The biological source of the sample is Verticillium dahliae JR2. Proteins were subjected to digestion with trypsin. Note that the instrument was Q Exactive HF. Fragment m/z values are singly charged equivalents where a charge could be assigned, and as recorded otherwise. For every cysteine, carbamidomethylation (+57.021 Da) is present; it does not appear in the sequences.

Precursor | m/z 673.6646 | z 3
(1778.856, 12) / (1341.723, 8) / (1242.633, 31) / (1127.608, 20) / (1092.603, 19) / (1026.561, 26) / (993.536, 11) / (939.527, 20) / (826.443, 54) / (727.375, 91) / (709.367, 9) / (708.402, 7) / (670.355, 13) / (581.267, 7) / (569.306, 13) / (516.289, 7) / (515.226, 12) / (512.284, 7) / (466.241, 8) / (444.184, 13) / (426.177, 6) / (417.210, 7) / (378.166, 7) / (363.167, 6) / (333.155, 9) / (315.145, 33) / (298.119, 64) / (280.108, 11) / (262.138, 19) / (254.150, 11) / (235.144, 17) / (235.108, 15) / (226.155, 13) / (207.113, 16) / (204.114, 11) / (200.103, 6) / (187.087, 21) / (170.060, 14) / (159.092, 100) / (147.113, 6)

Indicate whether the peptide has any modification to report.
Yes. Modification(s): acetylation on the N-terminus.

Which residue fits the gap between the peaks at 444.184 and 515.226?
That is a gap of 71.042, so it matches alanine (A) (residue mass 71.037).

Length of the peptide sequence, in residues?
Peptide length = 18 residues.

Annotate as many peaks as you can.
y1 +K at 147.11, y2 +D at 262.14, y4 +HI at 512.28, y5 +G at 569.31, y6 +T at 670.36, y7 +G at 727.38, y8 +V at 826.44, y9 +L at 939.53, y10 +S at 1026.56, y11 +T at 1127.61, y12 +D at 1242.63, b3 +[+42.0106]-SWQ at 444.18, b4 +A at 515.23, y7-H2O at 709.37, b2-H2O at 298.12, b3-H2O at 426.18, int(QA) at 200.10, int(AY-CO) at 207.11, int(AY) at 235.11, int(WQ) at 315.15, int(QAY) at 363.17, int(YVD) at 378.17, immonium W at 159.09

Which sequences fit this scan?
[+42.0106]-SWQAYVDTSLVGTGHIDK
Probability: 0.99

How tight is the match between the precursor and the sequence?
The theoretical value, m/z 673.6654, yields a relative error of -1.3 ppm.